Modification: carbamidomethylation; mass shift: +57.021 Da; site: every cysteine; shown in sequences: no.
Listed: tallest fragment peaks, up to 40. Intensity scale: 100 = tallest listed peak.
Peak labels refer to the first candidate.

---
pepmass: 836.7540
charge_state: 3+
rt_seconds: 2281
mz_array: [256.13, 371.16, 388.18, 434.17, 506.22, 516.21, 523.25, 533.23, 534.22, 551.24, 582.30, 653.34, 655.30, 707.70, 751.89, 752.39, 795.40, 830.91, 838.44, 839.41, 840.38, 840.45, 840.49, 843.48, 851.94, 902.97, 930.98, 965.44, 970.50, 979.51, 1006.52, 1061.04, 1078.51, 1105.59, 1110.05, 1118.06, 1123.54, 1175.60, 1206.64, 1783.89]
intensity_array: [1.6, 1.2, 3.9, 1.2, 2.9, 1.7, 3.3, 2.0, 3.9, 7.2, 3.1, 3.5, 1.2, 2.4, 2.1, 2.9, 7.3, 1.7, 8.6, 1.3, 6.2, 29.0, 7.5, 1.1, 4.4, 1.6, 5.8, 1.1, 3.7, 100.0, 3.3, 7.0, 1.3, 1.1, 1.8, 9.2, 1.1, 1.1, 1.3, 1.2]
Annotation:
mz,ion
582.30,y10++
751.89,y13++ +PLE
795.40,y14++ +S
851.94,y15++ +L
930.98,y17++ +GT
979.51,y18++ +P
1061.04,y19++ +Y
1118.06,y20++ +N
388.18,b4
551.24,b5 +Y
970.50,y18-H2O++
256.13,b3-H2O
371.16,b4-NH3
533.23,b5-H2O
534.22,b5-NH3
523.25,a5
752.39,y13++ 13C
Proposed sequence: SSVNYPGTLSPLEPNRPSPQPDR
Posterior probability: 0.90
Modifications: none
Formula: C108H170N32O37
Calculated mass: 2507.2405 Da
Error: -0.1 ppm
Matched intensity: 67%
Backbone bonds with an ion: 8 of 22
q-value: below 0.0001

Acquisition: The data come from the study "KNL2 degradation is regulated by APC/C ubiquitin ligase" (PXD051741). Taxonomy: Arabidopsis thaliana. Conditions of this sample: extract: IgG bead affinity purification, in-gel tryptic digest. enzyme=trypsin. Spectrometer: maXis.